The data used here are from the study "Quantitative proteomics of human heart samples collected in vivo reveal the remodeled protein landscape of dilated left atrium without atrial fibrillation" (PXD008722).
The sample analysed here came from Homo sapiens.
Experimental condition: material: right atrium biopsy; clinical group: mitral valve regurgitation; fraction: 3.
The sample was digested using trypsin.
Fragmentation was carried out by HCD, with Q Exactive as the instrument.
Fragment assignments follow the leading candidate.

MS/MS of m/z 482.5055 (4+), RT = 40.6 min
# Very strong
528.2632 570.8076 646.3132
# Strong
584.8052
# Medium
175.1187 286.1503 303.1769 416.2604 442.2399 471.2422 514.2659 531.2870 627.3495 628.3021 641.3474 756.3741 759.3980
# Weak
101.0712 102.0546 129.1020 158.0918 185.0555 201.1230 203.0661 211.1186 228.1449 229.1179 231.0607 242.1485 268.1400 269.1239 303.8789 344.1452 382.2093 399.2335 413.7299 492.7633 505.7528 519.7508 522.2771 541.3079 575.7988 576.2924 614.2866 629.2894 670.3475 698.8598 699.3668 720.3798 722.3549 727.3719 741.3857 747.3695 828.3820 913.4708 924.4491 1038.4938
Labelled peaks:
175.1187,y1
303.1769,y2
416.2604,y3
531.2870,y4
646.3132,y5
759.3980,y6
228.1449,b2
442.2399,b4
541.3079,b5
670.3475,b6
413.7299,b7 2+
471.2422,b8 2+
528.2632,b9 2+
584.8052,b10 2+
641.3474,b11 2+
698.8598,b12 2+
756.3741,b13 2+
158.0918,y1-NH3
286.1503,y2-NH3
399.2335,y3-NH3
514.2659,y4-NH3
628.3021,y5-H2O
629.2894,y5-NH3
741.3857,y6-H2O
211.1186,b2-NH3
924.4491,b8-NH3
1038.4938,b9-NH3
519.7508,b9-NH3 2+
575.7988,b10-H2O 2+
576.2924,b10-NH3 2+
747.3695,b13-H2O 2+
201.1230,int(VE-CO)
203.0661,int(DD-CO)
229.1179,int(VE)
231.0607,int(DD)
242.1485,int(LQ)
344.1452,int(DVE)
101.0712,imm. Q
102.0546,imm. E
699.3668,b12 2+ isotope
Putative peptide: ARVDVERDNLLDDLQR (0.99)
Mods: none
Chemical formula: C79H135N27O29
Error: +0.5 ppm
Share of listed intensity explained: 78%
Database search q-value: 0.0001